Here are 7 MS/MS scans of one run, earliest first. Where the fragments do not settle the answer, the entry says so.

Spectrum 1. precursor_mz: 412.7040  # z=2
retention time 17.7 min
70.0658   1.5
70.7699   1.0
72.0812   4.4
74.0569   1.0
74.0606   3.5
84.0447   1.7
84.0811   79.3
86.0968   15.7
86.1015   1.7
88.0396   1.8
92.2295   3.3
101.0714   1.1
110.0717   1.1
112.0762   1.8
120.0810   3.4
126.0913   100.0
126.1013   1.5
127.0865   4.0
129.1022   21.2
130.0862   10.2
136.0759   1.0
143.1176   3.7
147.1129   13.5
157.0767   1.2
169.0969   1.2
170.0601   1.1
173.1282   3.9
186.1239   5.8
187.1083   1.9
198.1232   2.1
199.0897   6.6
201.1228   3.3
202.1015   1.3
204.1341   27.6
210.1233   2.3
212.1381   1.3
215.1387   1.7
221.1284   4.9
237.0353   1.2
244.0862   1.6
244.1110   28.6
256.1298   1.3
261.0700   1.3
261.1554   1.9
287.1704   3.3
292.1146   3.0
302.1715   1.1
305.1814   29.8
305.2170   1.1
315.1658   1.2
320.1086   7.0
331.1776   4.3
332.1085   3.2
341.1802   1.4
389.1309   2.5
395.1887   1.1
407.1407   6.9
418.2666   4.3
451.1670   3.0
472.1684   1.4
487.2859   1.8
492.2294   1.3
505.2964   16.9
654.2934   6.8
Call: no peptide assigned

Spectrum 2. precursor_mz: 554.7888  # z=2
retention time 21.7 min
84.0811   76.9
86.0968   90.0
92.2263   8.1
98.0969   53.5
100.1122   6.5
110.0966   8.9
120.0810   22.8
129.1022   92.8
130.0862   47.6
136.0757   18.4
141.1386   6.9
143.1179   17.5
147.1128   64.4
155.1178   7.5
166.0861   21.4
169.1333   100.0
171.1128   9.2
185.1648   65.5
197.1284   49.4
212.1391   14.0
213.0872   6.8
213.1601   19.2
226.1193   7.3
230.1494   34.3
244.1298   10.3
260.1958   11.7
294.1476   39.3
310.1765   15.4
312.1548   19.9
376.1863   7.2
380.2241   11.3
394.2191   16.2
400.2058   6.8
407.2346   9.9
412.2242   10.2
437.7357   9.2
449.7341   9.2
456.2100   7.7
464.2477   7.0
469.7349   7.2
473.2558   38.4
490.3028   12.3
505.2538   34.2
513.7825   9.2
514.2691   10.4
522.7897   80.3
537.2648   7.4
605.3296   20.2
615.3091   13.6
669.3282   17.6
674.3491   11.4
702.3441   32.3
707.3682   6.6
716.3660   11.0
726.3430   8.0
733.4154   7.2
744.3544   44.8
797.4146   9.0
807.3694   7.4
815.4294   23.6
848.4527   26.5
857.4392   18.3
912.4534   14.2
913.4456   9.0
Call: [+26.0157]-VADKDFLM[+15.9949]K
Probability: 55%
Annotation: imm. K-NH3 = 84.0811; imm. L/I = 86.0968; a1 = 98.0969; imm. F = 120.0810; y1-H2O = 129.1022; y1-NH3 = 130.0862; y1 = 147.1128; a2 = 169.1333; b2 = 197.1284; y2-CH4SO = 230.1494; y2 = 294.1476; b3 = 312.1548; int(DFL) = 376.1863; y3 = 407.2346; y4-CH4SO = 490.3028; p-CH4SO 2+ = 522.7897; b5-H2O = 537.2648; y5-CH4SO = 605.3296; y5 = 669.3282; a6 = 674.3491; b6 = 702.3441; y6 = 797.4146; b7 = 815.4294; y7-CH4SO = 848.4527; y7 = 912.4534

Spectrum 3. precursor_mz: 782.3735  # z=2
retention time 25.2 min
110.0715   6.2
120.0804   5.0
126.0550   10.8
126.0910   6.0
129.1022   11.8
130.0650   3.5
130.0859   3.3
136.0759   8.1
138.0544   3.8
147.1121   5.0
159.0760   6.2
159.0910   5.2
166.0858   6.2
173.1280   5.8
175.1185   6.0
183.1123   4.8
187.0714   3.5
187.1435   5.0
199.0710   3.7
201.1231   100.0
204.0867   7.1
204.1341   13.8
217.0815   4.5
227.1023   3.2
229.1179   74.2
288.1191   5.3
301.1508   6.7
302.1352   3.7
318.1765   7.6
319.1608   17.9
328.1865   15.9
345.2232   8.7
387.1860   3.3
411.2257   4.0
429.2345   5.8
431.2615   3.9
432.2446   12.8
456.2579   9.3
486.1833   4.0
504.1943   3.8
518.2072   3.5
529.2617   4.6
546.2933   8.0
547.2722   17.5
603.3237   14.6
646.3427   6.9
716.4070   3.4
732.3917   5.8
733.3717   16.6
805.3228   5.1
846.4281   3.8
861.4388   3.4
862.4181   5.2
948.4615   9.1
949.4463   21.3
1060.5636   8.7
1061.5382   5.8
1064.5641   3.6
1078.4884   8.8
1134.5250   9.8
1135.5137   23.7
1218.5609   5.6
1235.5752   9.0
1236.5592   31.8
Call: DLVTGESESVDIN[+0.9840]GK
Probability: 98%
Order not fixed by the main ion series: D1-L2
Annotation: y1-H2O = 129.1022; y1-NH3 = 130.0859; y1 = 147.1121; int(TG) = 159.0760; int(GE) = 187.0714; int(ES-H2O) = 199.0710; a2 = 201.1231; y2 = 204.1341; int(ES) = 217.0815; b2 = 229.1179; int(TGE) = 288.1191; y3-H2O = 301.1508; y3-NH3 = 302.1352; y3 = 319.1608; b3 = 328.1865; int(VTGE) = 387.1860; b4-H2O = 411.2257; b4 = 429.2345; y4 = 432.2446; y5-H2O = 529.2617; y5 = 547.2722; y6 = 646.3427; y7 = 733.3717; y8 = 862.4181; y9 = 949.4463; y10 = 1078.4884; y11 = 1135.5137; y12 = 1236.5592

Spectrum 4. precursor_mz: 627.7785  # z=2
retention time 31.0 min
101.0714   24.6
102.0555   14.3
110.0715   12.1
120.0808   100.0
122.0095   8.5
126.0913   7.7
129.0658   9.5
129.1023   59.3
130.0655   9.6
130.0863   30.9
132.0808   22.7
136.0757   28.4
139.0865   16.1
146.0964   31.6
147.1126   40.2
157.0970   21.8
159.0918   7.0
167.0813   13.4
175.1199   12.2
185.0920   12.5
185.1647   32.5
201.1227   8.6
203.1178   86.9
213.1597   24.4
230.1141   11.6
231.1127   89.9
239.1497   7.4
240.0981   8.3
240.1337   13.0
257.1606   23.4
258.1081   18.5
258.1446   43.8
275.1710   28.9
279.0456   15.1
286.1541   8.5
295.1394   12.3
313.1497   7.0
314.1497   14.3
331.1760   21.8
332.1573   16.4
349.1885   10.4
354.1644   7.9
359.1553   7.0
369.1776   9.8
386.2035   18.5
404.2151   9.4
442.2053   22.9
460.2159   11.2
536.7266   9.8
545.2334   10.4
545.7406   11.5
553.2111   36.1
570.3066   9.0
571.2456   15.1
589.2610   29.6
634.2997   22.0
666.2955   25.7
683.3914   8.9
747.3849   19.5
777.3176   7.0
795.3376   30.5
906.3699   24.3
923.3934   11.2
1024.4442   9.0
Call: [+26.0157]-FGTQELC[+45.9877]EQK
Probability: 40%
Annotation: imm. Q = 101.0714; imm. E = 102.0555; imm. F = 120.0808; y1-H2O = 129.1023; y1-NH3 = 130.0863; a1 = 146.0964; y1 = 147.1126; a2 = 203.1178; int(TQ) = 230.1141; b2 = 231.1127; int(QE-H2O) = 240.0981; y2-H2O = 257.1606; int(QE) = 258.1081; y2-NH3 = 258.1446; y2 = 275.1710; int(C[+45.9877]E) = 279.0456; b3-H2O = 314.1497; b3 = 332.1573; int(TQE) = 359.1553; y3-H2O = 386.2035; y3 = 404.2151; b4-H2O = 442.2053; b4 = 460.2159; y4 = 553.2111; b5-H2O = 571.2456; b5 = 589.2610; y5 = 666.2955; y6 = 795.3376; y7-NH3 = 906.3699; y7 = 923.3934; y8 = 1024.4442

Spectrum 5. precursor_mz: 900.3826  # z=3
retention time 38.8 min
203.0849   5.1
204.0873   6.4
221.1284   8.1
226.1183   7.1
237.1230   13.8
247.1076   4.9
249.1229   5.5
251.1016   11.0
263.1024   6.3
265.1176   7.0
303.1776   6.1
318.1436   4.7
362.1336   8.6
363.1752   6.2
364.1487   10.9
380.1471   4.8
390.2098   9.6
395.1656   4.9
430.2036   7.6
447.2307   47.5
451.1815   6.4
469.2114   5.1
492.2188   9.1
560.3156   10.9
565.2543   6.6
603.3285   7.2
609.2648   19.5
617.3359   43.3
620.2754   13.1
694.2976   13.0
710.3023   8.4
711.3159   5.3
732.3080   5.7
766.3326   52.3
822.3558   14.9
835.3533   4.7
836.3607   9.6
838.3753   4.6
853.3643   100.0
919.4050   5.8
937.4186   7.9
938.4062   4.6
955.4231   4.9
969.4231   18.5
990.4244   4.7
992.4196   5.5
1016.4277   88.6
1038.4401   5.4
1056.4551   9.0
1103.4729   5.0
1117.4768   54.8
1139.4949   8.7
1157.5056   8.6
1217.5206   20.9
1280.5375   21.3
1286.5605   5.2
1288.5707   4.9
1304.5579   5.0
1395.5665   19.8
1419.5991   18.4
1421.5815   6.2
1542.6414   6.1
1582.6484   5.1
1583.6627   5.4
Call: MAPQHEQFSTFDYTYSC[+45.9877]GIGSGAR
Probability: 90%
Annotation: b2 = 203.0849; int(TF-CO) = 221.1284; int(PQ) = 226.1183; int(YT-CO) = 237.1230; int(YT-H2O) = 247.1076; int(TF) = 249.1229; int(YS) = 251.1016; int(FD) = 263.1024; int(YT) = 265.1176; y3 = 303.1776; int(DYT-H2O) = 362.1336; int(PQH) = 363.1752; int(TFD) = 364.1487; int(DYT) = 380.1471; y4 = 390.2098; int(QHE) = 395.1656; y5-NH3 = 430.2036; y5 = 447.2307; int(STFD) = 451.1815; int(PQHE) = 492.2188; y6 = 560.3156; b5 = 565.2543; y7 = 617.3359; int(PQHEQ) = 620.2754; b6 = 694.2976; b12 2+ = 710.3023; y8 = 766.3326; b7 = 822.3558; y9-H2O = 835.3533; y9 = 853.3643; b8 = 969.4231; y10 = 1016.4277; b9-H2O = 1038.4401; b9 = 1056.4551; y11 = 1117.4768; b10-H2O = 1139.4949; b10 = 1157.5056; y12 = 1280.5375; b11-H2O = 1286.5605; y13 = 1395.5665; b12 = 1419.5991; y14 = 1542.6414; b13 = 1582.6484; b13 isotope = 1583.6627

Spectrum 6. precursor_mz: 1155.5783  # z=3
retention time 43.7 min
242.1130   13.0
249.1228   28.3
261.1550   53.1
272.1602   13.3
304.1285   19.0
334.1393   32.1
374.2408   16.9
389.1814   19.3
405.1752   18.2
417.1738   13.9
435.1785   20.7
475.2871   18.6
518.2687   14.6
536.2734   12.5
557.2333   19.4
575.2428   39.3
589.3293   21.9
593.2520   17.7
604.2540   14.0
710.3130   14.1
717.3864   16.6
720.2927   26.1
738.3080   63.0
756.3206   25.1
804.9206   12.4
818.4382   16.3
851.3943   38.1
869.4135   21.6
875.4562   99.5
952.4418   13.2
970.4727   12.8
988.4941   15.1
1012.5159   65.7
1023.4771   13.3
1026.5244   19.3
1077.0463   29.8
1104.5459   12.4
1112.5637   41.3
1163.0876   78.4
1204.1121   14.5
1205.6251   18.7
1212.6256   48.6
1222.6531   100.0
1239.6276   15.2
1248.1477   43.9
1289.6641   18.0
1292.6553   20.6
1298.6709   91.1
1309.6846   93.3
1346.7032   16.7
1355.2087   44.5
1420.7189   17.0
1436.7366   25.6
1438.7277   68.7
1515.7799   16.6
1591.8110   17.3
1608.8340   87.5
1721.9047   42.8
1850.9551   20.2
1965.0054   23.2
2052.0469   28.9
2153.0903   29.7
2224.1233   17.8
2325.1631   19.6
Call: GEFTGTYITAVTATSNEIK[+42.0106]ESPLHGTQNTINK
Probability: 90%
Order not fixed by the main ion series: G1-F3, G5-T6, P22-L23, N31-K32
Annotation: int(FT) = 249.1228; y2 = 261.1550; int(TAV) = 272.1602; b3 = 334.1393; y3 = 374.2408; b4-H2O = 417.1738; y4 = 475.2871; b6-H2O = 575.2428; y5 = 589.3293; b6 = 593.2520; y6 = 717.3864; b7-H2O = 738.3080; b7 = 756.3206; y14 2+ = 804.9206; y7 = 818.4382; b8-H2O = 851.3943; b8 = 869.4135; y8 = 875.4562; b9-H2O = 952.4418; y9 = 1012.5159; b10-H2O = 1023.4771; y18 2+ = 1026.5244; y19 2+ = 1077.0463; y20 2+ = 1112.5637; y21 2+ = 1163.0876; y22-NH3 2+ = 1204.1121; y11-NH3 = 1205.6251; y22 2+ = 1212.6256; y11 = 1222.6531; y23-NH3 2+ = 1239.6276; y23 2+ = 1248.1477; y24-H2O 2+ = 1289.6641; y12-NH3 = 1292.6553; y24 2+ = 1298.6709; y12 = 1309.6846; y25-NH3 2+ = 1346.7032; y25 2+ = 1355.2087; y13-H2O = 1420.7189; y26 2+ = 1436.7366; y13 = 1438.7277; y28 2+ = 1515.7799; y14-NH3 = 1591.8110; y14 = 1608.8340; y15 = 1721.9047; y16 = 1850.9551; y17 = 1965.0054; y18 = 2052.0469; y19 = 2153.0903; y20 = 2224.1233; y21 = 2325.1631

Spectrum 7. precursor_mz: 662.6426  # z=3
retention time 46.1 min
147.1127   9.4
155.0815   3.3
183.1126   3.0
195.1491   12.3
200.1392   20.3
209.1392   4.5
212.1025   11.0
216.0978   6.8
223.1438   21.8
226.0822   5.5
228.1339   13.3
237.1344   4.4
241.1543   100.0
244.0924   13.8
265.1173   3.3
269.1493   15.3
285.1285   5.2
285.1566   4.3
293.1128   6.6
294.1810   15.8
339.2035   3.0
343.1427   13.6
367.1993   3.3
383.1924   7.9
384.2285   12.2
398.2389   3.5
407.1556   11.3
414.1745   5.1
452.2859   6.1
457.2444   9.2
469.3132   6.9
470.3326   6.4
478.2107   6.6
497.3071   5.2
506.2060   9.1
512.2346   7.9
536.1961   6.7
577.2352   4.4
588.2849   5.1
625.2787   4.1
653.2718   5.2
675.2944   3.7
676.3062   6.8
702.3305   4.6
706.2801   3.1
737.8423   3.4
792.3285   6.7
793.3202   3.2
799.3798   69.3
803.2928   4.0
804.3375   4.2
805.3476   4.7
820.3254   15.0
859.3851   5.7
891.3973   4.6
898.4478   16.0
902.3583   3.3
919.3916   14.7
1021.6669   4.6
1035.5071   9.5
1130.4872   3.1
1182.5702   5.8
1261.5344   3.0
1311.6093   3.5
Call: [+26.0157]-EINEYEFHVPNMYFK
Probability: 90%
Order not fixed by the main ion series: E1-I2
Annotation: y1 = 147.1127; int(IN-CO) = 200.1392; int(HV-CO) = 209.1392; int(PN) = 212.1025; int(NE-CO) = 216.0978; int(NE-H2O) = 226.0822; int(IN) = 228.1339; int(HV) = 237.1344; a2 = 241.1543; int(NE) = 244.0924; int(EY-CO) = 265.1173; b2 = 269.1493; int(EY) = 293.1128; y2 = 294.1810; int(PNM) = 343.1427; b3 = 383.1924; int(NEY) = 407.1556; int(EFH) = 414.1745; y3 = 457.2444; int(PNMY) = 506.2060; b4 = 512.2346; int(NEYE) = 536.1961; y4 = 588.2849; int(PNMYF) = 653.2718; b5 = 675.2944; y5 = 702.3305; y11 2+ = 737.8423; y6 = 799.3798; b6 = 804.3375; y13 2+ = 859.3851; y7 = 898.4478; y8 = 1035.5071; y9 = 1182.5702; y10 = 1311.6093

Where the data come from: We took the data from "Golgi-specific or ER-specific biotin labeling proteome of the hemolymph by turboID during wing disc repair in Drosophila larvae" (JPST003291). Taxonomy: Drosophila melanogaster. Conditions of this sample: material: larval hemolymph; genotype: fat body Mgat2-V5-TurboID (Golgi-targeted); treatment: wing disc ablation. Enzymatic digestion was performed using trypsin. Recorded with HCD fragmentation (instrument: Q Exactive).